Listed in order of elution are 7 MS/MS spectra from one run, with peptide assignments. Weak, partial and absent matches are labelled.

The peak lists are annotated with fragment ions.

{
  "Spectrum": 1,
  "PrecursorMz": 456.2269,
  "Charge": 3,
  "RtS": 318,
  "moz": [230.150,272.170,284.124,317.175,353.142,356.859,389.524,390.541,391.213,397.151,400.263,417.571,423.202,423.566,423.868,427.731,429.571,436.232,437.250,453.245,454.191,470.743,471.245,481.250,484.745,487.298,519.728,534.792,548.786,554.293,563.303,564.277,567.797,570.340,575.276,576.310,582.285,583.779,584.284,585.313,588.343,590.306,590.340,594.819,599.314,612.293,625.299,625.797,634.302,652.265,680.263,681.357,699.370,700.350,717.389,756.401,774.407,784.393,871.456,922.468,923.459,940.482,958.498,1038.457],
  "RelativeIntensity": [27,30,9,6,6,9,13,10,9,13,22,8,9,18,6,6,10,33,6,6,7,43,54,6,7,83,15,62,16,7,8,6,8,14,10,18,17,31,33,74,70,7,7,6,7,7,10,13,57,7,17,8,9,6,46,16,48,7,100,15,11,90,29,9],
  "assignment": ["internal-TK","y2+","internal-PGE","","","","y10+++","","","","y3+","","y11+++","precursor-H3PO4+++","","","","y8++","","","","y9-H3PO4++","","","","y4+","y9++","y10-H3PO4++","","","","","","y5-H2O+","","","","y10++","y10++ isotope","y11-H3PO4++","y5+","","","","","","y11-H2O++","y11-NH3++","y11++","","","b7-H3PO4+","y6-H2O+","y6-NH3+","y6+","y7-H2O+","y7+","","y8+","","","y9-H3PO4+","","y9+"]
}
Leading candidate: VTKS(+79.97)PGETSKPR
Est. probability: 0.99

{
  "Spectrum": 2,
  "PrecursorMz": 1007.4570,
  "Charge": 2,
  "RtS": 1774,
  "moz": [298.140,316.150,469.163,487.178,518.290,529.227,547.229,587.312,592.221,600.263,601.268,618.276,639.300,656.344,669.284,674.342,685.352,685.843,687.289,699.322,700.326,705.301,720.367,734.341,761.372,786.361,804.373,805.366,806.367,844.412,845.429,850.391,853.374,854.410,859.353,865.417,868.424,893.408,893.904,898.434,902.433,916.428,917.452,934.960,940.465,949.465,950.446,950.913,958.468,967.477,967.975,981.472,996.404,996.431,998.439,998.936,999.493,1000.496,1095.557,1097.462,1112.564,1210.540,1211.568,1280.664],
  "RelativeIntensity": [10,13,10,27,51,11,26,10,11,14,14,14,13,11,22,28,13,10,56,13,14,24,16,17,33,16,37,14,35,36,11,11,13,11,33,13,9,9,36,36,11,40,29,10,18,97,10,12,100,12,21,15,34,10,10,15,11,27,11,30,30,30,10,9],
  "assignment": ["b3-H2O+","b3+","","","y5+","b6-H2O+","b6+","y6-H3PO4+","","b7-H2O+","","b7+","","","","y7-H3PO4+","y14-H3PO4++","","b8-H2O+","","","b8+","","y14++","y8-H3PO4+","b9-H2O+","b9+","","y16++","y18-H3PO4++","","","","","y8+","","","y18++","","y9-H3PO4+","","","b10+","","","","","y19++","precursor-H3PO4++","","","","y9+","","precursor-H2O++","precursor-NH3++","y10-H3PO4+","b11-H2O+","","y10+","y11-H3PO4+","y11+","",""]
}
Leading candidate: IDSSGSASVLTHSSS(+79.97)GNSLK
Est. probability: 0.65
Competing matches: IDSSGSASVLTHS(+79.97)SSGNSLK 0.10; IDSSGSASVLTHSSSGNS(+79.97)LK 0.10; IDSSGSASVLTHSS(+79.97)SGNSLK 0.10

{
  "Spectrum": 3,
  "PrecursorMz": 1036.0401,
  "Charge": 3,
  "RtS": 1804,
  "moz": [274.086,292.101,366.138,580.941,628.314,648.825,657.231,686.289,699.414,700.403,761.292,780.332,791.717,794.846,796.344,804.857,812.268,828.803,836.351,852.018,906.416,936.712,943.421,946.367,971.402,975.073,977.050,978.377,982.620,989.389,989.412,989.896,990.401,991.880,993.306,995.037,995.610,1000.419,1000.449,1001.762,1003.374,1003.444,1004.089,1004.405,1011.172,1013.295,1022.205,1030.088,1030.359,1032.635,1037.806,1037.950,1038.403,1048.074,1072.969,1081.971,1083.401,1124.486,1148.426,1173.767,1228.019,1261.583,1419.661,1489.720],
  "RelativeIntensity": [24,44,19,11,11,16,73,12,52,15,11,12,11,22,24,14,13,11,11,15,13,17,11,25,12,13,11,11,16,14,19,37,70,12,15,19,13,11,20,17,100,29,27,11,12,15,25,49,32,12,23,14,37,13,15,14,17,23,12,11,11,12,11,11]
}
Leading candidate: not identified

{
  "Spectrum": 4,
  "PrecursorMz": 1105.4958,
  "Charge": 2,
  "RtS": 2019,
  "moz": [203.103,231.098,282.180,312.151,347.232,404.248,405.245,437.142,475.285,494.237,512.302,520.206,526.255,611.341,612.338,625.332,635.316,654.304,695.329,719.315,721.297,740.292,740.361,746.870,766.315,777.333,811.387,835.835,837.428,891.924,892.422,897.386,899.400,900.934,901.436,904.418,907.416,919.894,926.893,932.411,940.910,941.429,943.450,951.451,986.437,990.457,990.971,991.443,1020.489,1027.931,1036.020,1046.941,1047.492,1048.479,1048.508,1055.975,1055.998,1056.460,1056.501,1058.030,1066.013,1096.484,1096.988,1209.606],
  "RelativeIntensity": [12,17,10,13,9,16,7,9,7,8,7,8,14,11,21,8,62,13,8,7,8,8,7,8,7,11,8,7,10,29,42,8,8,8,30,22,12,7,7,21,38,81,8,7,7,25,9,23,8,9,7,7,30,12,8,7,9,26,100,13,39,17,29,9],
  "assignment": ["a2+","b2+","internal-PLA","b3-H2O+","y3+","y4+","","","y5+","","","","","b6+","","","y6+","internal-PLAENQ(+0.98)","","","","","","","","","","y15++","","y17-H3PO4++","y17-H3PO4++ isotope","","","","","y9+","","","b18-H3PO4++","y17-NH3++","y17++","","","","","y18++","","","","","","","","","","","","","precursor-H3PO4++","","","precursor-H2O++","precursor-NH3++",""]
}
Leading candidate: TEVPLAENQ(+0.98)RS(+79.97)GPDC(+57.02)AGSLK
Est. probability: 0.60
Competing matches: TEVPLAEN(+0.98)QRS(+79.97)GPDC(+57.02)AGSLK 0.25

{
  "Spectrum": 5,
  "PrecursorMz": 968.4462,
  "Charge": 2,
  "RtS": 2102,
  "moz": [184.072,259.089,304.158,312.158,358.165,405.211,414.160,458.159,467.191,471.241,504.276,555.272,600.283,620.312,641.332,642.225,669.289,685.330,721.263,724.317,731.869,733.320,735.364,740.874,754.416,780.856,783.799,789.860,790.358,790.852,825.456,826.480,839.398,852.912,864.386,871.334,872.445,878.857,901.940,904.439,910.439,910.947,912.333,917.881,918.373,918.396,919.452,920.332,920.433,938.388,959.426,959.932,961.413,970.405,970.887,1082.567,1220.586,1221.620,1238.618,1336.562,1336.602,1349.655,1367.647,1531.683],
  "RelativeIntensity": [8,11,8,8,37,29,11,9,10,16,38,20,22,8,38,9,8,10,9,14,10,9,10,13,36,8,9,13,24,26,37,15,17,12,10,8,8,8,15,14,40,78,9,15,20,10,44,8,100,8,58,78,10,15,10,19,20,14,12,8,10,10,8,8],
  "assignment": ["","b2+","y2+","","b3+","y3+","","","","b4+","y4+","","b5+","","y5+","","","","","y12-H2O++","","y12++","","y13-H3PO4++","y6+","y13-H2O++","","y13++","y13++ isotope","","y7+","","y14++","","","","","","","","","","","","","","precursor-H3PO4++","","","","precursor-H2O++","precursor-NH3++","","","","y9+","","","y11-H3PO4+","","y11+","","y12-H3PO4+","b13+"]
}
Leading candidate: EEVLES(+79.97)SQEALHVTER
Est. probability: 0.50
Competing matches: EEVLESS(+79.97)QEALHVTER 0.45

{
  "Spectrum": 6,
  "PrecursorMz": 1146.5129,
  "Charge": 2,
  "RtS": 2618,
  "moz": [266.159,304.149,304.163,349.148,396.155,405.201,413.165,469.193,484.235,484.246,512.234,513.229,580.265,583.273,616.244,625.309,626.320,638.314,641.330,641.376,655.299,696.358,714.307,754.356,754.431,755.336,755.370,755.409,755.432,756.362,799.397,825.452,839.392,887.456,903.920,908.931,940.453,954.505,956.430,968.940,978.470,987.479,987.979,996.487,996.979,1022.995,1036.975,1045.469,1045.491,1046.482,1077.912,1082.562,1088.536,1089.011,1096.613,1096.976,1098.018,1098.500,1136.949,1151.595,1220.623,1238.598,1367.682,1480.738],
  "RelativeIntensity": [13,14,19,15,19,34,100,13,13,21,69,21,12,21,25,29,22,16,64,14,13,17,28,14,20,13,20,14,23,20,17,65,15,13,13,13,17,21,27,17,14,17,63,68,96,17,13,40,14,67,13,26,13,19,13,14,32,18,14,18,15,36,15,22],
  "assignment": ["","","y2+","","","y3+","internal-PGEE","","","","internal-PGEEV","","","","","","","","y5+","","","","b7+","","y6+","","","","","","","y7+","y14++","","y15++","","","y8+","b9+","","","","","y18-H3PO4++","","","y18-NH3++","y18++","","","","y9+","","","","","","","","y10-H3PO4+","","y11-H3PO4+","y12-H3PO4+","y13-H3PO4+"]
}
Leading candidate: AMPGEEVLESS(+79.97)QEALHVTER
Est. probability: 0.90
Competing matches: AMPGEEVLES(+79.97)SQEALHVTER 0.10
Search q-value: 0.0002

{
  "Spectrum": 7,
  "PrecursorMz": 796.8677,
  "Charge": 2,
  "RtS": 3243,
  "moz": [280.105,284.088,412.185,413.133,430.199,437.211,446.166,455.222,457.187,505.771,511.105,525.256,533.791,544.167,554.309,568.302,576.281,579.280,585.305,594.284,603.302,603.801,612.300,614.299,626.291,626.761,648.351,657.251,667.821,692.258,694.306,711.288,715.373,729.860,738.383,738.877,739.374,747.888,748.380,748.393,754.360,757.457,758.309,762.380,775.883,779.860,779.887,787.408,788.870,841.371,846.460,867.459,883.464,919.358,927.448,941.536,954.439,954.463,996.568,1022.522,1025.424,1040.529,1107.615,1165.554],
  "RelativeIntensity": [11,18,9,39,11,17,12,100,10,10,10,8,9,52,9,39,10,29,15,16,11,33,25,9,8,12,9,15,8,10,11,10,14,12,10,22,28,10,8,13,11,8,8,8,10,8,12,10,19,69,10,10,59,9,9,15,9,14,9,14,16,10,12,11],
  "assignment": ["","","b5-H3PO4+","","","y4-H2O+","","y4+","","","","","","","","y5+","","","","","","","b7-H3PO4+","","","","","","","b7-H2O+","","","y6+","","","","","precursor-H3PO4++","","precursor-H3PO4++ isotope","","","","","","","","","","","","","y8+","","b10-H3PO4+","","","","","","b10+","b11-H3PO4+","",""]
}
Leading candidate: S(+79.97)PASSSLPAFLPTTH
Est. probability: 0.35
Competing matches: SPASS(+79.97)SLPAFLPTTH 0.30; SPAS(+79.97)SSLPAFLPTTH 0.15; SPASSS(+79.97)LPAFLPTTH 0.10

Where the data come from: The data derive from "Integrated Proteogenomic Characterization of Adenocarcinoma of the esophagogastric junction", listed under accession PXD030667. The sample comes from Homo sapiens. Proteins were digested with trypsin. The peptides were measured on autoflex.